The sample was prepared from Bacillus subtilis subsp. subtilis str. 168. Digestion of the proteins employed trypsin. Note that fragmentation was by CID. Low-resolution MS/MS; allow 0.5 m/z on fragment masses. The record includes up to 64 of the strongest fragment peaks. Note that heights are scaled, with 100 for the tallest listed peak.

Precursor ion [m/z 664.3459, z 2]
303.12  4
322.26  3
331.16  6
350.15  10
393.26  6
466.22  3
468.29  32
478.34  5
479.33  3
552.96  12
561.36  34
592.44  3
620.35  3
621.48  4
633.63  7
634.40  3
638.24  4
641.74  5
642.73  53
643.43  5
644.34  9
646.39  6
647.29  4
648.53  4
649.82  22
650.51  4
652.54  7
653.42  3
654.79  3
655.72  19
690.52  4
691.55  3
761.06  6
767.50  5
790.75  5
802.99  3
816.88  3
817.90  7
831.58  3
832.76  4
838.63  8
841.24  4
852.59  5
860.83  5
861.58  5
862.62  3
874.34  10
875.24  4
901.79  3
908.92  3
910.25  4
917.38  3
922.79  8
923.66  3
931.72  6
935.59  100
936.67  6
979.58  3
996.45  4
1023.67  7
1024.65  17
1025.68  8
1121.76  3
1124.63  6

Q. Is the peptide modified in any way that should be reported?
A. Yes. Modification(s): carbamylation on the N-terminus.

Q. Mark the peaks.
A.
y6 652.54
y7 767.50
y8 838.63
y9 935.59
y9^2 468.29
y10 1121.76
b2 393.26
b4 561.36
b9 1124.63
precursor-H2O^2 655.72
y6 13C 653.42
y9 13C 936.67

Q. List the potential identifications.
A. (carb)-YWPADVHLVGK - 85%

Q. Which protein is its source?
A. Methionine--tRNA ligase (metG, P37465), residues 264 to 274.